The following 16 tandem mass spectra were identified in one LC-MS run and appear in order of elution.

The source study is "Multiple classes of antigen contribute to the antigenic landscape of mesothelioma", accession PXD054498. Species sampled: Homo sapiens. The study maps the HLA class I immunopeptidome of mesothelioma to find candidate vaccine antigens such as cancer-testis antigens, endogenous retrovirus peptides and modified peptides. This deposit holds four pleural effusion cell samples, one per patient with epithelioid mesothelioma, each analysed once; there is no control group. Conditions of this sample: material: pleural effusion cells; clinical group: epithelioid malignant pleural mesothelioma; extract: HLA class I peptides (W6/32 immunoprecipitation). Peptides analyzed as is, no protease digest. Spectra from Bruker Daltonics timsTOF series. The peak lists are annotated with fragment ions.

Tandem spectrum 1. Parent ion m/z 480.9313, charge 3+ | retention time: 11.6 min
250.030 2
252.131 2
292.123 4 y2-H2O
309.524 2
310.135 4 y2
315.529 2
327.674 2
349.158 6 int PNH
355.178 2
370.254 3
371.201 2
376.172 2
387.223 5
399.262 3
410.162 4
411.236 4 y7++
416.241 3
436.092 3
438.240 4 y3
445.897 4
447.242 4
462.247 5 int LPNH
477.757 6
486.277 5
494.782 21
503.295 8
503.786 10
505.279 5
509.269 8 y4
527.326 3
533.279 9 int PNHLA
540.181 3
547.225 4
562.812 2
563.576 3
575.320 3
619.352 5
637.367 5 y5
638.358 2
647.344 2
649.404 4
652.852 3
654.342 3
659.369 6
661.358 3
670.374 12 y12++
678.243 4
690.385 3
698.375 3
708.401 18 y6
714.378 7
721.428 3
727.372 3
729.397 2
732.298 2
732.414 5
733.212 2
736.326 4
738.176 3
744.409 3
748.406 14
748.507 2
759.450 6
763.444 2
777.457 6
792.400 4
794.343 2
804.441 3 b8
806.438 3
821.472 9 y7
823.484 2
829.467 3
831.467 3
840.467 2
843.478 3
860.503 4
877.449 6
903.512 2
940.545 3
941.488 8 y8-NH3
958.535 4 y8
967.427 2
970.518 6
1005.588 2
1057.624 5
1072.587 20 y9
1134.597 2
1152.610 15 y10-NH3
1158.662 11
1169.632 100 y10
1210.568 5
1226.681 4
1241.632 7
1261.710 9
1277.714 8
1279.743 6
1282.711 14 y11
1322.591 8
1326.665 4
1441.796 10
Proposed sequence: TGLPNHLAKAKQY (very strong)
Modifications: none
Theoretical neutral mass: 1439.7885 Da
Precursor mass error: -11.4 ppm
Organism: Homo sapiens
Measured neutral mass: 1439.772 Da

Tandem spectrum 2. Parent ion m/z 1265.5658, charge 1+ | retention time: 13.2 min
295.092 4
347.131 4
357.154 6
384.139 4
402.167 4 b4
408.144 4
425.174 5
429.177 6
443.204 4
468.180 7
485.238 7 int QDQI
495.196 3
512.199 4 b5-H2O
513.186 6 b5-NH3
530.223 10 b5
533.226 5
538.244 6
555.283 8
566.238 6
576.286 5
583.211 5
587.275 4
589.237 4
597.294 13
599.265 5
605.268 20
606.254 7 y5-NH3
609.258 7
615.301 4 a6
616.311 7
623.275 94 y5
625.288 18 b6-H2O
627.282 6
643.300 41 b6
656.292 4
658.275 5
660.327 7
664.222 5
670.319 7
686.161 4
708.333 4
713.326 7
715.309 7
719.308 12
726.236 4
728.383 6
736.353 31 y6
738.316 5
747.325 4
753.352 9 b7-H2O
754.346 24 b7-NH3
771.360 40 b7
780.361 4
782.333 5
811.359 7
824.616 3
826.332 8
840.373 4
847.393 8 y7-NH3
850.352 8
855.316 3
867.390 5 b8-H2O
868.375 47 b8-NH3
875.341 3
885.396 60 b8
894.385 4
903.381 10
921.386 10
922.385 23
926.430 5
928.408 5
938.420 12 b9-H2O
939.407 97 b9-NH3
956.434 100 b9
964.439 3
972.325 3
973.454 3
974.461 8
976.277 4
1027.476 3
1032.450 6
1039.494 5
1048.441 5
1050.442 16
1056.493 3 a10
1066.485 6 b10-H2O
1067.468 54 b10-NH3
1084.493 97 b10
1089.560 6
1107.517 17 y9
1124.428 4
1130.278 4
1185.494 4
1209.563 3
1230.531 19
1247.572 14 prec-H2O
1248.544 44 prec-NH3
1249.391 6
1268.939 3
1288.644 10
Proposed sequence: GTQDQIQNAQY (very strong)
Modifications: none
Theoretical neutral mass: 1264.5684 Da
Precursor mass error: -7.8 ppm
Organism: Homo sapiens
Measured neutral mass: 1264.559 Da

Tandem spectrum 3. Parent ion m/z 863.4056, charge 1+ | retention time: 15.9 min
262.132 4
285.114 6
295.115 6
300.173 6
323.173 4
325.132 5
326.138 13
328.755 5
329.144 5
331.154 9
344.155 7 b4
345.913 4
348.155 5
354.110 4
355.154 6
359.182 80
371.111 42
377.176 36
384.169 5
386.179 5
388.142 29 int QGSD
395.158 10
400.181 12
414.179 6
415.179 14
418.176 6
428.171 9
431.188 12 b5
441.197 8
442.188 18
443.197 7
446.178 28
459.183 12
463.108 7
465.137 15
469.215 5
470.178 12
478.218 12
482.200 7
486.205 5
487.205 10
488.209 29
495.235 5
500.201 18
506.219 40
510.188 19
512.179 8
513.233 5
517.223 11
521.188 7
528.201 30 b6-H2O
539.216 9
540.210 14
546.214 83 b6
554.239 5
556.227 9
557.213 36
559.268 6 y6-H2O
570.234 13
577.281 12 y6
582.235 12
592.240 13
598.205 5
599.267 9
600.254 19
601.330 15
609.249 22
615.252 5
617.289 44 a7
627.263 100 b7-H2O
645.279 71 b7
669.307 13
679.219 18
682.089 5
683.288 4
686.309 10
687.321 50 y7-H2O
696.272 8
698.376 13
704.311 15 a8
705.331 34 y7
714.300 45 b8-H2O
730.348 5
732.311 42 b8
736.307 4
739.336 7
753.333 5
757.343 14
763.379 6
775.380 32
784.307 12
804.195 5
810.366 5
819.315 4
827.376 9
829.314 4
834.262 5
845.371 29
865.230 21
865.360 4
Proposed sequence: SAQGSDVSL (very strong)
Modifications: none
Theoretical neutral mass: 862.4032 Da
Precursor mass error: -5.7 ppm
Measured neutral mass: 862.398 Da

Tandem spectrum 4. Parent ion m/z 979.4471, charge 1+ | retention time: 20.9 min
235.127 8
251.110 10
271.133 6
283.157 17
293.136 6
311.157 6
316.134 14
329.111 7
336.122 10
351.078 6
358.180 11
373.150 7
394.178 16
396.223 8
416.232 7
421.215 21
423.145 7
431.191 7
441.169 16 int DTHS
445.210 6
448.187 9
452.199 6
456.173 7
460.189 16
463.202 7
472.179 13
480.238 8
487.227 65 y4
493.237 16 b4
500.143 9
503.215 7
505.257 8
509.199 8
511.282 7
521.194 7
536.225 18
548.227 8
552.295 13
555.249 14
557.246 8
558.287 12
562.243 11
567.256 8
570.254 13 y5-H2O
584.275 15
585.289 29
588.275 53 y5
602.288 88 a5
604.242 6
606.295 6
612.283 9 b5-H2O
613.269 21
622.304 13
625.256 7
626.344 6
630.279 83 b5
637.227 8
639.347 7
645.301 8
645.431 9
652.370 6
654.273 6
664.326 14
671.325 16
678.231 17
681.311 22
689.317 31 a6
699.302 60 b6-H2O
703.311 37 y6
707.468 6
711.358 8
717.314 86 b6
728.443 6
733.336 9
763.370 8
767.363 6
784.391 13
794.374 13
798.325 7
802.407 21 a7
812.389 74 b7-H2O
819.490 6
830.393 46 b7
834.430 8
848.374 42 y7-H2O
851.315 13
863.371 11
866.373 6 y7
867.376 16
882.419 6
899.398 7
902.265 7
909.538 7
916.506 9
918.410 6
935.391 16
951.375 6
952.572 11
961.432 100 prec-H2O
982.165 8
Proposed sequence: IYDTHSLM (very strong)
Modifications: none
Theoretical neutral mass: 978.4481 Da
Precursor mass error: -8.4 ppm
Organism: Homo sapiens
Measured neutral mass: 978.440 Da

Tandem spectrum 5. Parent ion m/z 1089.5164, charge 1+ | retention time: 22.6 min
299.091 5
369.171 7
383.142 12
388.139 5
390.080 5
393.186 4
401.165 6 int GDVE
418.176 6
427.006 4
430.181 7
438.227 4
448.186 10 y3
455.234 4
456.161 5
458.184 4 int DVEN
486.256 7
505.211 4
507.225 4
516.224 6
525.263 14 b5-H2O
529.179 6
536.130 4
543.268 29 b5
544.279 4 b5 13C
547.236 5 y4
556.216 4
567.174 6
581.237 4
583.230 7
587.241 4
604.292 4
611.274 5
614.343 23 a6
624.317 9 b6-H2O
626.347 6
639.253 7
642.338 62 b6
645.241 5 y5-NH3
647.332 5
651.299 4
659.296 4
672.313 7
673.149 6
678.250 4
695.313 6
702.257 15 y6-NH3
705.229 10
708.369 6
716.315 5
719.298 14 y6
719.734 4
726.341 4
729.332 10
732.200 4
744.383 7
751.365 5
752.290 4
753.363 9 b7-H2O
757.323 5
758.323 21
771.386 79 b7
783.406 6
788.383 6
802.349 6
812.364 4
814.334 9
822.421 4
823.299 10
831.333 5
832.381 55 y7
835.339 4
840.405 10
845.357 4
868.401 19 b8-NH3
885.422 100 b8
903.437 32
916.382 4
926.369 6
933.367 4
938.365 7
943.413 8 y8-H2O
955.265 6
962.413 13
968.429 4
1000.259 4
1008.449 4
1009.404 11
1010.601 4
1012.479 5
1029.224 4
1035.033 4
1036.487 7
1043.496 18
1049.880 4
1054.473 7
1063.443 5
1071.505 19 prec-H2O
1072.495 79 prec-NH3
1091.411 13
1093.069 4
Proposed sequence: KEIGDVENW (very strong)
Modifications: none
Theoretical neutral mass: 1088.5138 Da
Precursor mass error: -4.3 ppm
Organism: Homo sapiens
Measured neutral mass: 1088.509 Da

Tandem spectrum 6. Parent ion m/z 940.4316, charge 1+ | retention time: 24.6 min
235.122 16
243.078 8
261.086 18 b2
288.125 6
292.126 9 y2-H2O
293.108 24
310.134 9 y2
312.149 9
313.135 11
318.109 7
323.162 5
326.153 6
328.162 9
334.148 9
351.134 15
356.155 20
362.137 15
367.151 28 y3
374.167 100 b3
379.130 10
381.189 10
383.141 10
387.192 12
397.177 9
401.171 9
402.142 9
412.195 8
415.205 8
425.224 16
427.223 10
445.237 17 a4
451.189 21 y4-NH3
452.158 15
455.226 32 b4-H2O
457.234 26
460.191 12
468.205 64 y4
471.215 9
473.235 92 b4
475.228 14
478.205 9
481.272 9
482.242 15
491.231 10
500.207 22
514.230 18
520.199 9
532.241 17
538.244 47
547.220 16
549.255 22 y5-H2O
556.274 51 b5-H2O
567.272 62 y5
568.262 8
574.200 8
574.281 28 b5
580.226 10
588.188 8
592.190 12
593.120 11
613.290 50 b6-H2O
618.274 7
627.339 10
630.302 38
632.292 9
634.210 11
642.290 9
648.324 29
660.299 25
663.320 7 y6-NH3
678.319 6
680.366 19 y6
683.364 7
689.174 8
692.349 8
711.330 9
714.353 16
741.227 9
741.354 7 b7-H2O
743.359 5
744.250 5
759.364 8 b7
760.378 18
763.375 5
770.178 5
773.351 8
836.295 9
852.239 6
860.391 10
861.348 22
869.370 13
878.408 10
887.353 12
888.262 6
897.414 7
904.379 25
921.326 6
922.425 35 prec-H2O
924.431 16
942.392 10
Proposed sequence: EMIVTGQY (very strong)
Modifications: none
Theoretical neutral mass: 939.4372 Da
Precursor mass error: -13.7 ppm
Organism: Homo sapiens
Measured neutral mass: 939.424 Da

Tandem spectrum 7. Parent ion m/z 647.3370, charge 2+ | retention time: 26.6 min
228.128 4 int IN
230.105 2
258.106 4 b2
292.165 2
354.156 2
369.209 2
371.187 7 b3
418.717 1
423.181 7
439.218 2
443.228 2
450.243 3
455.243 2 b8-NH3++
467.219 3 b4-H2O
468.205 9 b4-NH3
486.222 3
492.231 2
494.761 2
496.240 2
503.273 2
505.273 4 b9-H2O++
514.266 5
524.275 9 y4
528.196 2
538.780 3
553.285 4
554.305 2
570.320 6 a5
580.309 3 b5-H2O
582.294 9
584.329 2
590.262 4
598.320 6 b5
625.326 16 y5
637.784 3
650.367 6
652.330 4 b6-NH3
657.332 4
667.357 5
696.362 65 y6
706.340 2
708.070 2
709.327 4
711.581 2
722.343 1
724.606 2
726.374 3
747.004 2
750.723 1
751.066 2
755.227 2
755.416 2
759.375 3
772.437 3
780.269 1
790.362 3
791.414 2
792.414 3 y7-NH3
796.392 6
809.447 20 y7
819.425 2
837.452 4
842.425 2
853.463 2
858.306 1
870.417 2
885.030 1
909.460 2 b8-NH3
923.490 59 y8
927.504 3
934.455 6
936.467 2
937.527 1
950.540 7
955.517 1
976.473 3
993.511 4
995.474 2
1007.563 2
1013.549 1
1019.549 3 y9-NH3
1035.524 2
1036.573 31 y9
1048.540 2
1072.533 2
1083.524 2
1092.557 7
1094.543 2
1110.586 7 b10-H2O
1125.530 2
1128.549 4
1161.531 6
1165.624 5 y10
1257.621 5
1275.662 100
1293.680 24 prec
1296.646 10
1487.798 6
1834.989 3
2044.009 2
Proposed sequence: QEINIATRTTF (very strong)
Modifications: none
Theoretical neutral mass: 1292.6725 Da
Precursor mass error: -10.1 ppm
Organism: Homo sapiens
Measured neutral mass: 1292.659 Da

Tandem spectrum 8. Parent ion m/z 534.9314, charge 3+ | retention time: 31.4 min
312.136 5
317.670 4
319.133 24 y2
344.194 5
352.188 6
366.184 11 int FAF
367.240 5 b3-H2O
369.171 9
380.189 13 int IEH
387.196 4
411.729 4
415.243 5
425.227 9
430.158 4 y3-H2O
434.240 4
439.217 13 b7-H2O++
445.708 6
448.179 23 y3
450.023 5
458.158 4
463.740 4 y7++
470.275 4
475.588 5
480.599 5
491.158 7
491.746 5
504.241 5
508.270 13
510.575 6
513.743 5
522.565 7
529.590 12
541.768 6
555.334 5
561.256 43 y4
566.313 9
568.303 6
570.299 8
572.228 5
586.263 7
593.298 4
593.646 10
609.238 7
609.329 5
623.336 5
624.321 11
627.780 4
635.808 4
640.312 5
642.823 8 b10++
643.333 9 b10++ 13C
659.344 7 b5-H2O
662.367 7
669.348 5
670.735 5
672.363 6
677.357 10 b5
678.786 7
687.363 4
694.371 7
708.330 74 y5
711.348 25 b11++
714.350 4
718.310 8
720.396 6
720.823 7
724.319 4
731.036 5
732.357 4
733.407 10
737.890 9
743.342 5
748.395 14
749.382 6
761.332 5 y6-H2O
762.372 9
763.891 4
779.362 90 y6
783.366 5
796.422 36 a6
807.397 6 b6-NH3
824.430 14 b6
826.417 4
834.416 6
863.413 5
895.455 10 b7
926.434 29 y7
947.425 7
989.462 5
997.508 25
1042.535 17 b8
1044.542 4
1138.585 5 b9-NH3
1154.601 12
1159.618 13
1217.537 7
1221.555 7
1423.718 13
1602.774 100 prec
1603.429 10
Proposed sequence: KQKEYFAFIEHY (very strong)
Modifications: none
Theoretical neutral mass: 1601.7878 Da
Precursor mass error: -9.6 ppm
Organism: Homo sapiens
Measured neutral mass: 1601.772 Da

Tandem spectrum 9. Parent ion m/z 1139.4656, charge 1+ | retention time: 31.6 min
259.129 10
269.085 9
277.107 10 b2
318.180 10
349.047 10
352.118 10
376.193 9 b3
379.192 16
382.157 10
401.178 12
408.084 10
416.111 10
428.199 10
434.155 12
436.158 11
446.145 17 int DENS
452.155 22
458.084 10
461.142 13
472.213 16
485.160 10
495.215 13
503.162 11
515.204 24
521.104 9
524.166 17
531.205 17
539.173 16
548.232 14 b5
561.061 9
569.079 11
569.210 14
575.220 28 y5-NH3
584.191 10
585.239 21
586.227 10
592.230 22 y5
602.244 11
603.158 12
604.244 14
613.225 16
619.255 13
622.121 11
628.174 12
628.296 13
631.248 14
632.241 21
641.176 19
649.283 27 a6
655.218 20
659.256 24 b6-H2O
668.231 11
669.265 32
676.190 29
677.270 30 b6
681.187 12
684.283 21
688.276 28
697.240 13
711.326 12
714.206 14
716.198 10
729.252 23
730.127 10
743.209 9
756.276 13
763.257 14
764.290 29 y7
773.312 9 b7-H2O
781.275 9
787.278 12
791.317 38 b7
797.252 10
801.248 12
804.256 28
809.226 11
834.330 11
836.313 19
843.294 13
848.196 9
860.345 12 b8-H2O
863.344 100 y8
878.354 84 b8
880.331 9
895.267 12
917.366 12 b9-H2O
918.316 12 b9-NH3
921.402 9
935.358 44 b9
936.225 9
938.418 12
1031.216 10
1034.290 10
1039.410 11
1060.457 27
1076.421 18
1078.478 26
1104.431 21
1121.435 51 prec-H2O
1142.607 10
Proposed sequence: FEVGDENSGW (very strong)
Modifications: none
Theoretical neutral mass: 1138.4567 Da
Precursor mass error: +1.4 ppm
Organism: Homo sapiens
Measured neutral mass: 1138.458 Da

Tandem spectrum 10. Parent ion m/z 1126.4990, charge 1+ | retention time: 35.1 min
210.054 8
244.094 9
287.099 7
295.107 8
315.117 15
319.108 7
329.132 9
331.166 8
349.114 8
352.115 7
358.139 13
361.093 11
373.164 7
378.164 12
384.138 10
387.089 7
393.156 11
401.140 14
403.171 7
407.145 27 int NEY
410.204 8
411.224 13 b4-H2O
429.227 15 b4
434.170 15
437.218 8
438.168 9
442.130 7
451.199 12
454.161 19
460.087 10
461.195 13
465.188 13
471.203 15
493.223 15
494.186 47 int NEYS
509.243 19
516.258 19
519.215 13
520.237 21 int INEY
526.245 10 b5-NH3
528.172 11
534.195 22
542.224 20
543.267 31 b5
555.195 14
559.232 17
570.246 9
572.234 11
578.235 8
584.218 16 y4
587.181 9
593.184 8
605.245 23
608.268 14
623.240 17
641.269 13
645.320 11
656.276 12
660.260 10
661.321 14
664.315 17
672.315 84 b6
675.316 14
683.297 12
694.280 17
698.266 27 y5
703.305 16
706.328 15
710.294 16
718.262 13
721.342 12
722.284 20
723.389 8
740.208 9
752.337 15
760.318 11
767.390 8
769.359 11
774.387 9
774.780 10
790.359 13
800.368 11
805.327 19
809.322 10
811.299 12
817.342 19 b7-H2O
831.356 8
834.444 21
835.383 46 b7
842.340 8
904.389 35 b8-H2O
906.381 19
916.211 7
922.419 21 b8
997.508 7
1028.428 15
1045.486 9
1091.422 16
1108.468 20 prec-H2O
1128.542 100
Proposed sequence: SEVINEYSW (very strong)
Modifications: none
Theoretical neutral mass: 1125.4979 Da
Precursor mass error: -5.4 ppm
Organism: Homo sapiens
Measured neutral mass: 1125.492 Da

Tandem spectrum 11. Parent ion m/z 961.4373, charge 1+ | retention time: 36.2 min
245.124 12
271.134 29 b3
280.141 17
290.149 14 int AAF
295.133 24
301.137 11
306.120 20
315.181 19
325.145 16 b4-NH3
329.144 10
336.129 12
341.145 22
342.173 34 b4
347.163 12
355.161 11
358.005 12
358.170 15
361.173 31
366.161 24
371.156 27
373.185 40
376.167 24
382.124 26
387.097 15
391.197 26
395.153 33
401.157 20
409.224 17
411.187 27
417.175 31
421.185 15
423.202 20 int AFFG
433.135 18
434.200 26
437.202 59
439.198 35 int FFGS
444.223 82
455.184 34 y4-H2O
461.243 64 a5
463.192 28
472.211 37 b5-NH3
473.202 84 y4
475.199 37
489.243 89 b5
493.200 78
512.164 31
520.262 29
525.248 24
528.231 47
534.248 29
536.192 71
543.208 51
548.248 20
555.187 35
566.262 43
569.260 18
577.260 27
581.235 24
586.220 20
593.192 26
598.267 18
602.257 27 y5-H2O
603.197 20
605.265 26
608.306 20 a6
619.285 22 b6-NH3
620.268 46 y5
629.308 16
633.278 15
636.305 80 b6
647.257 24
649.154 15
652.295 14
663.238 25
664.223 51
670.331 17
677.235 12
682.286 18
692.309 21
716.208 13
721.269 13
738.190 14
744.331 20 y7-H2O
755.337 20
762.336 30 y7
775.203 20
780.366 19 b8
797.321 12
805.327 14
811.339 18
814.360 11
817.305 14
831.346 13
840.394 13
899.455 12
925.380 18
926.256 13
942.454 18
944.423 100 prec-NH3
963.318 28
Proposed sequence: AQAAFFGSY (strong); alternatively GGVGAFQYY (very weak)
More than one peptide fits the precursor and some of the fragments.
Modifications: none
Theoretical neutral mass: 960.4341 Da
Precursor mass error: -4.3 ppm
Organism: Homo sapiens
Measured neutral mass: 960.430 Da

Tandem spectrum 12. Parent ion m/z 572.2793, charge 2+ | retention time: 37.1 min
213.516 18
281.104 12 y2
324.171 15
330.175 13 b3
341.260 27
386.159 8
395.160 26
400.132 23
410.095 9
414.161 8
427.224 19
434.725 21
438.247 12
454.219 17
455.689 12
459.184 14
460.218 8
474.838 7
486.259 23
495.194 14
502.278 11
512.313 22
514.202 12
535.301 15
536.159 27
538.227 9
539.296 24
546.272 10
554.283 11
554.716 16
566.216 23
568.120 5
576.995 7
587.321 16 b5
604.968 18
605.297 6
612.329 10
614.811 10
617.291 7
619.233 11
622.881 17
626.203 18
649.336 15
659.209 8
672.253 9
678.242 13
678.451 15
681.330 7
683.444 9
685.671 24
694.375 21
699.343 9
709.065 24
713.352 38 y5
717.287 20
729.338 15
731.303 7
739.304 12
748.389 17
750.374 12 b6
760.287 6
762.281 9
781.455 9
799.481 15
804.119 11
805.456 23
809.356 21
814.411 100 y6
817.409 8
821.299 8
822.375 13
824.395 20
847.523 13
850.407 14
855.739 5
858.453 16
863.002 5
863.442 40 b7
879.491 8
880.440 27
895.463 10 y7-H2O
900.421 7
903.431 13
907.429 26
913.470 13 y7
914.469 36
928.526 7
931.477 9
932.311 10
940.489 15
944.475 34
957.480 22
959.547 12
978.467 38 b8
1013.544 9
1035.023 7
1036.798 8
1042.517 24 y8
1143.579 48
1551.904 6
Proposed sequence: TEVTRYLDF (very strong)
Modifications: none
Theoretical neutral mass: 1142.5608 Da
Precursor mass error: -14.6 ppm
Measured neutral mass: 1142.544 Da

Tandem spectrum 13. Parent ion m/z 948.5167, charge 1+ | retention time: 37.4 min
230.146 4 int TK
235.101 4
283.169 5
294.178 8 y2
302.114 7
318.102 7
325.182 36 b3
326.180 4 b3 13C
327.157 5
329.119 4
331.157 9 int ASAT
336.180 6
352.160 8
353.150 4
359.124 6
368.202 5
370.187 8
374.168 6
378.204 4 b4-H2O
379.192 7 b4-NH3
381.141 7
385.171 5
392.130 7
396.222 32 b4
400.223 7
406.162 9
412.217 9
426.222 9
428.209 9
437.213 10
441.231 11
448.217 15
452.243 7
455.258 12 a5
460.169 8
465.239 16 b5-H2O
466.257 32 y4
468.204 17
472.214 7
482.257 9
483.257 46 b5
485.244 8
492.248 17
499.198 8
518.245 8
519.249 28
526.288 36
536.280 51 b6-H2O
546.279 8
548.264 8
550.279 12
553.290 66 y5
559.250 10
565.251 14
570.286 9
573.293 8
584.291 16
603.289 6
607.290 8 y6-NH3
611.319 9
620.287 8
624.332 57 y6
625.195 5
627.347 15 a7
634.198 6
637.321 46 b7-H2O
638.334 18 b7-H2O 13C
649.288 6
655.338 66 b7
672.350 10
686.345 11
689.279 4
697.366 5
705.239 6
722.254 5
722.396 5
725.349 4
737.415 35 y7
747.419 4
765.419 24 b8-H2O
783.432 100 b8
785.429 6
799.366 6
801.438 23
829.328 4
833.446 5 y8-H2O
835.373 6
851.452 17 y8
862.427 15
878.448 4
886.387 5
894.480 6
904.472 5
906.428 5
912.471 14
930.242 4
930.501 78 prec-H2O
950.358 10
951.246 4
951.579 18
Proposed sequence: PNIASATKF (very strong)
Modifications: none
Theoretical neutral mass: 947.5076 Da
Precursor mass error: +1.9 ppm
Organism: Homo sapiens
Measured neutral mass: 947.509 Da

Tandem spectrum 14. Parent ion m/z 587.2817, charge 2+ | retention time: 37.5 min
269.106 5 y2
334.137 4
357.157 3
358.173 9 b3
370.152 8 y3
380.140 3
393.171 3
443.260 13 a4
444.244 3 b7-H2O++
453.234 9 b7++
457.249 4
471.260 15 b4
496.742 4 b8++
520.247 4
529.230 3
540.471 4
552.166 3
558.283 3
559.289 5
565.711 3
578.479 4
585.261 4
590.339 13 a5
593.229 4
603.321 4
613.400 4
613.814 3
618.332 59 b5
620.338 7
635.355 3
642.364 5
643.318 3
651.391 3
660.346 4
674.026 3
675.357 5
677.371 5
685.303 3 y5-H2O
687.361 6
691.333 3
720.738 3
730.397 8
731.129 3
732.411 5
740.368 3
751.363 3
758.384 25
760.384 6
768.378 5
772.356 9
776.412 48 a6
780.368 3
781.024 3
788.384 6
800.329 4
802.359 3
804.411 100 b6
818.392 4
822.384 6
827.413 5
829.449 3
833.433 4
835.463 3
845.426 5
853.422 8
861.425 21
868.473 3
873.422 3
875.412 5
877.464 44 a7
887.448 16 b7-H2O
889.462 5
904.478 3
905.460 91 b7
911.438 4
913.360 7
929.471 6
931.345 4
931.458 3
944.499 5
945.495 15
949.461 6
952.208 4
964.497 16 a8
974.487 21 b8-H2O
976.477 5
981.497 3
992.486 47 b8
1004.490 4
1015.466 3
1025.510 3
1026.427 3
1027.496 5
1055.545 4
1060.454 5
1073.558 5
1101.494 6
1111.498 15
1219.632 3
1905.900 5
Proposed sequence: SRNLFWTSY (very strong)
Modifications: none
Theoretical neutral mass: 1172.5615 Da
Precursor mass error: -10.7 ppm
Organism: Homo sapiens
Measured neutral mass: 1172.549 Da

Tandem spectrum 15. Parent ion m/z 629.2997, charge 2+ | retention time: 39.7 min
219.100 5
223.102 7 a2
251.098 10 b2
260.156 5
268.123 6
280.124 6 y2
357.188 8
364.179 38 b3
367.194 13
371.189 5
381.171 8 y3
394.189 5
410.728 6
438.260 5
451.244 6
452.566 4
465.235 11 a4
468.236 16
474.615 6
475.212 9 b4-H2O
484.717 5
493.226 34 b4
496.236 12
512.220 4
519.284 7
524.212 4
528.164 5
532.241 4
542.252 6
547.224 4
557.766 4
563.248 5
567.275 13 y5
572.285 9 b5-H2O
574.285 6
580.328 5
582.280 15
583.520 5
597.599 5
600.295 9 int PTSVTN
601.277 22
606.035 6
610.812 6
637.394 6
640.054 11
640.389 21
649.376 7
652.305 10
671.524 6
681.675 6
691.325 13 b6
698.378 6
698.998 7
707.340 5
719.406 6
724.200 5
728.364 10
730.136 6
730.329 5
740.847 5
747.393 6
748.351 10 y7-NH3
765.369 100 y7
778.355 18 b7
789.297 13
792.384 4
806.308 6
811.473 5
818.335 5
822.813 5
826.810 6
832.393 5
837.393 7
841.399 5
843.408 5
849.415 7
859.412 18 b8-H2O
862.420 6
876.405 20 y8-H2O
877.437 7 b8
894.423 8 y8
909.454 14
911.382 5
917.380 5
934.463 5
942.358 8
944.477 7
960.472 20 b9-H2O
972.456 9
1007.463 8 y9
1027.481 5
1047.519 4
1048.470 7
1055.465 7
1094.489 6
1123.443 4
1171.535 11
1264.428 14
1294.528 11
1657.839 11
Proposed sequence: SYLEPTSVTNF (very strong)
Modifications: none
Theoretical neutral mass: 1256.5925 Da
Precursor mass error: -6.1 ppm
Organism: Homo sapiens
Measured neutral mass: 1256.585 Da

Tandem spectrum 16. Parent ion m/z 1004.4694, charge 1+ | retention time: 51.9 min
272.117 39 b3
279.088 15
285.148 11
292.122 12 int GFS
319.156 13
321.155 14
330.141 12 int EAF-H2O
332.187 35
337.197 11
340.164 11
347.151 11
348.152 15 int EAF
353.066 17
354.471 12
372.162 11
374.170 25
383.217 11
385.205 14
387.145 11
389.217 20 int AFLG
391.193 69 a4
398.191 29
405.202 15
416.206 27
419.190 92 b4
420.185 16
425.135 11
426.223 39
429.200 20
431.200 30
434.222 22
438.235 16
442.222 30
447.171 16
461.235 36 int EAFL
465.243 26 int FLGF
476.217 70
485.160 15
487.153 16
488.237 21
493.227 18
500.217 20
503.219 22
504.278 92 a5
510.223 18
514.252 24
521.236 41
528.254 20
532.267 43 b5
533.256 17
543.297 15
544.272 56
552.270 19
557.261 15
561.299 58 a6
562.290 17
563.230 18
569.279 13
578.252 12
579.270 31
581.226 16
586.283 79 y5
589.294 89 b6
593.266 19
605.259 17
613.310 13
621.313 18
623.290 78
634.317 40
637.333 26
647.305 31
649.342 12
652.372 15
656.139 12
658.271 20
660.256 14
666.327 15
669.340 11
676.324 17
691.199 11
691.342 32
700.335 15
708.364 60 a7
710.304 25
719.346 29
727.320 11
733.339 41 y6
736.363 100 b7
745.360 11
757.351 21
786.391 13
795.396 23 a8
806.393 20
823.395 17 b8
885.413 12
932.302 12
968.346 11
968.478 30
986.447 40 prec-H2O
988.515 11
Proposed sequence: AEAFLGFSY (very strong)
Modifications: none
Theoretical neutral mass: 1003.4651 Da
Precursor mass error: -3.0 ppm
Organism: Homo sapiens
Measured neutral mass: 1003.462 Da